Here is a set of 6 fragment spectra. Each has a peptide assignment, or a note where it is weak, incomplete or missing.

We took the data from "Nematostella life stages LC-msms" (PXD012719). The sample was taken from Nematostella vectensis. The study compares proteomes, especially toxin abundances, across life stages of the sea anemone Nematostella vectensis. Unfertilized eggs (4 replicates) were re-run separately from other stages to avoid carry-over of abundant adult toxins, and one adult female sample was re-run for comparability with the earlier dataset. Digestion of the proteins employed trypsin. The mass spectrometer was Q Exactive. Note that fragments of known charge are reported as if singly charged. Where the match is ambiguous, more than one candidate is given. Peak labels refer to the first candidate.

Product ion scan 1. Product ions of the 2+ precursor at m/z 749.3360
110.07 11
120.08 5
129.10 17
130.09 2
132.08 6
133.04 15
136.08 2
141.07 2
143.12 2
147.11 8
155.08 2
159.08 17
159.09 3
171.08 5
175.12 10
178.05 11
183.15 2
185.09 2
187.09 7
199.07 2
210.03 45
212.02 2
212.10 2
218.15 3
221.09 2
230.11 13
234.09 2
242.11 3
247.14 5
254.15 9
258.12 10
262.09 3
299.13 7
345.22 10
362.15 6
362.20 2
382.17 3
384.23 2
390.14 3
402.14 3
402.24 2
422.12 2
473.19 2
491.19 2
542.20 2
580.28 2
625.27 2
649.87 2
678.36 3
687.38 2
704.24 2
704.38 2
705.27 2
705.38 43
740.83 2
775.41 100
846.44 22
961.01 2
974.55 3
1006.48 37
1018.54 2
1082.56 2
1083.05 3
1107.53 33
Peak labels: 175.12 (y1 +R), 345.22 (y3 +GL), 678.36 (y6 +GFE), 775.41 (y7 +P), 846.44 (y8 +A), 1006.48 (y9 +C[+57.0215]), 1107.53 (y10 +T), 159.08 (b2 +TG), 230.11 (b3 +A), 390.14 (b4 +C[+57.0215]), 491.19 (b5 +T), 625.27 (y11-H2O^2), 141.07 (b2-H2O), 212.10 (b3-H2O), 473.19 (b5-H2O), 362.15 (a4), 155.08 (internal-PG), 234.09 (internal-C[+57.0215]T-CO), 262.09 (internal-C[+57.0215]T), 422.12 (internal-C[+57.0215]TC[+57.0215]), 120.08 (immonium F), 133.04 (immonium C(cam))
Top hit: TGAC[+57.0215]TC[+57.0215]APGFEGLR selected as M+1
Confidence: 0.99
Molecular formula: C61H97N19O21S2; Calculated monoisotopic mass: 1495.6548 Da; Explained intensity: 54%; Taxon: Nematostella vectensis

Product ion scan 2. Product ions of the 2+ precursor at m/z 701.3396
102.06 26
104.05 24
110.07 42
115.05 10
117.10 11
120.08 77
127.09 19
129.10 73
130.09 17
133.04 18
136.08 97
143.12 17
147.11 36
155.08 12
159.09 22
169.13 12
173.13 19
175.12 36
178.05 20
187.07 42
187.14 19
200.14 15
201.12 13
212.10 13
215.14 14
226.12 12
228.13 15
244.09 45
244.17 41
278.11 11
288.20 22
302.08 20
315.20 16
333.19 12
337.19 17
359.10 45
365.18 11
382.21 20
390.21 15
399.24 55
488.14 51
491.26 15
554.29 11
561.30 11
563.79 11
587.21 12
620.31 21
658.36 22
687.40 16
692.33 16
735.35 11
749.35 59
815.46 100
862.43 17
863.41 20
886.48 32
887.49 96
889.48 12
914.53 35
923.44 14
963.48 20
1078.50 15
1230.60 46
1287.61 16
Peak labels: 147.11 (y1 +K), 244.17 (y2 +P), 315.20 (y3 +A), 687.40 (y7), 815.46 (y9 +GA), 914.53 (y10 +V), 302.08 (b3 +C[+39.9949]TG), 359.10 (b4 +G), 488.14 (b5 +E), 587.21 (b6 +V), 129.10 (y1-H2O), 130.09 (y1-NH3), 692.33 (precursor-H2O^2), 228.13 (internal-VGA), 244.09 (internal-GGE), 102.06 (immonium E)
Top hit: C[+39.9949]TGGEVGATASLAPK
Confidence: 0.70
Close rivals: other (0.30)

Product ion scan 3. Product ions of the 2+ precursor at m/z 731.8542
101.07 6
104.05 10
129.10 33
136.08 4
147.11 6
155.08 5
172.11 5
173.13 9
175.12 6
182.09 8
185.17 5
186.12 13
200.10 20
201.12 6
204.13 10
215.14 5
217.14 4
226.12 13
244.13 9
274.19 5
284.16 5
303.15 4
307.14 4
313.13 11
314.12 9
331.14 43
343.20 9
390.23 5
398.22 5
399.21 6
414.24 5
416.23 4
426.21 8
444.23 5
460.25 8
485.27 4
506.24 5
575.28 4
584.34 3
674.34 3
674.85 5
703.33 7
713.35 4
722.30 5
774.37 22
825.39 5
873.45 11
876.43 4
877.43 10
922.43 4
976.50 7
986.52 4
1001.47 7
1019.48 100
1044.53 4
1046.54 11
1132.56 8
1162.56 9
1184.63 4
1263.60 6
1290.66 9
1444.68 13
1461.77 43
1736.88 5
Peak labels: 147.11 (y1 +K), 307.14 (y2 +C[+57.0215]), 506.24 (y4 +AQ), 922.43 (y8), 1019.48 (y9 +P), 1132.56 (y10 +I), 1263.60 (y11 +M), 200.10 (b2 +QA), 331.14 (b3 +M), 444.23 (b4 +I), 129.10 (y1-H2O), 1001.47 (y9-H2O), 182.09 (b2-H2O), 313.13 (b3-H2O), 314.12 (b3-NH3), 426.21 (b4-H2O), 101.07 (a1), 172.11 (a2), 303.15 (a3), 416.23 (a4), 173.13 (internal-SL-CO), 201.12 (internal-SL), 104.05 (immonium M)
Top hit: QAMIPSLSEAQC[+57.0215]K
Confidence: 0.99
Molecular formula: C60H103N17O21S2; Calculated monoisotopic mass: 1461.6956 Da; Explained intensity: 50%

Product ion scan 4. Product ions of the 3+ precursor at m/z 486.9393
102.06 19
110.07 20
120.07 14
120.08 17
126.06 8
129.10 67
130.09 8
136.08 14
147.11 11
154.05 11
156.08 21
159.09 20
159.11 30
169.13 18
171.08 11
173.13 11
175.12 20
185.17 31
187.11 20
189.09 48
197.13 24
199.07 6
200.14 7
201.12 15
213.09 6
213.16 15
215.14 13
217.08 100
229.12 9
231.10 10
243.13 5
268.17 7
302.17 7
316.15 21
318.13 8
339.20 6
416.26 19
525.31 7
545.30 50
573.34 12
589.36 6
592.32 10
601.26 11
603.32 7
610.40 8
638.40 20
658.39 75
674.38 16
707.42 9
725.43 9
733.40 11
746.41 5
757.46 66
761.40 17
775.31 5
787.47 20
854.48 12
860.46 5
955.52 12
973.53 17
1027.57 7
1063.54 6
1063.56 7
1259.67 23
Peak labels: 156.08 (y1 +H), 592.32 (y5), 1063.56 (y10), 1259.67 (y12 +PV), 200.14 (b2 +KA), 110.07 (immonium H)
Top hit: KAPVAATDISHLVH
Confidence: 0.35
Close rivals: SVSVQRQELREK (0.25); other (0.40)
More than one sequence is compatible with the scan.

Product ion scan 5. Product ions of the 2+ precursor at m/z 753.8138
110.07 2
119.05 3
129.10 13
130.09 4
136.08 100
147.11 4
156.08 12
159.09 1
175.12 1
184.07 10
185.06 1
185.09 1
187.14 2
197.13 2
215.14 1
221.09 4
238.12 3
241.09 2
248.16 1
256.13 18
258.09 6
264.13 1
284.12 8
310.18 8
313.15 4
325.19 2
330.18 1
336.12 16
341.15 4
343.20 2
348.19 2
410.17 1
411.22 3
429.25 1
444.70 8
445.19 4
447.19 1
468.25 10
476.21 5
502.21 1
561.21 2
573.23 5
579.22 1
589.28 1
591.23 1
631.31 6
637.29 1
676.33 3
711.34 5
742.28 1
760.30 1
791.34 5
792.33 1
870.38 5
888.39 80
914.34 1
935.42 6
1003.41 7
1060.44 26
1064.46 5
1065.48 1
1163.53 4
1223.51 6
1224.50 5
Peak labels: 147.11 (y1 +K), 310.18 (y2 +Y), 411.22 (y3 +T), 468.25 (y4 +G), 631.31 (y5 +Y), 791.34 (y6 +C[+57.0215]), 888.39 (y7 +P), 444.70 (y7^2), 1003.41 (y8 +D), 502.21 (y8^2), 1060.44 (y9 +G), 1223.51 (y10 +Y), 185.06 (b2 +N[-17.0265]S), 284.12 (b3 +V), 447.19 (b4 +Y), 129.10 (y1-H2O), 130.09 (y1-NH3), 870.38 (y7-H2O), 256.13 (a3), 221.09 (internal-YG), 336.12 (internal-YGD), 579.22 (internal-PC[+57.0215]YGT), 742.28 (internal-PC[+57.0215]YGTY), 136.08 (immonium Y)
Top hit: N[-17.0265]SVYGDPC[+57.0215]YGTYK
Confidence: 0.60
Close rivals: other (0.40)

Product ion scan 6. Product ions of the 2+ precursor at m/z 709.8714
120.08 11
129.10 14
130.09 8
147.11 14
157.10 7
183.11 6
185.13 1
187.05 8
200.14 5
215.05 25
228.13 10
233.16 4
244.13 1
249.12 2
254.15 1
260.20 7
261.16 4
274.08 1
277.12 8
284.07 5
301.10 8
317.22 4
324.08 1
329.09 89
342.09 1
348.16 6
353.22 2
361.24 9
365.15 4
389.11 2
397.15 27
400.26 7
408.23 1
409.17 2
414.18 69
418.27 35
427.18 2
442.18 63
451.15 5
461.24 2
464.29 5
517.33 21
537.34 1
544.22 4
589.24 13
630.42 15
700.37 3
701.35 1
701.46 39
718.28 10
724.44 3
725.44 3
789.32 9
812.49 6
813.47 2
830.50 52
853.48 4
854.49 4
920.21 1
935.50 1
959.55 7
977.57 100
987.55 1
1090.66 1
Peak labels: 147.11 (y1 +K), 260.20 (y2 +L), 361.24 (y3 +T), 418.27 (y4 +G), 517.33 (y5 +V), 630.42 (y6 +L), 701.46 (y7 +A), 830.50 (y8 +E), 977.57 (y9 +F), 1090.66 (y10 +I), 215.05 (b2 +C[+39.9949]A), 329.09 (b3 +N), 442.18 (b4 +I), 589.24 (b5 +F), 718.28 (b6 +E), 789.32 (b7 +A), 129.10 (y1-H2O), 130.09 (y1-NH3), 400.26 (y4-H2O), 812.49 (y8-H2O), 813.47 (y8-NH3), 959.55 (y9-H2O), 187.05 (a2), 301.10 (a3), 414.18 (a4), 157.10 (internal-VG), 185.13 (internal-AL), 200.14 (internal-NI-CO), 228.13 (internal-NI), 233.16 (internal-IF-CO), 249.12 (internal-FE-CO), 261.16 (internal-IF), 277.12 (internal-FE), 348.16 (internal-FEA), 461.24 (internal-IFEA), 120.08 (immonium F)
Top hit: C[+39.9949]ANIFEALVGTLK
Confidence: 0.75
Close rivals: other (0.25)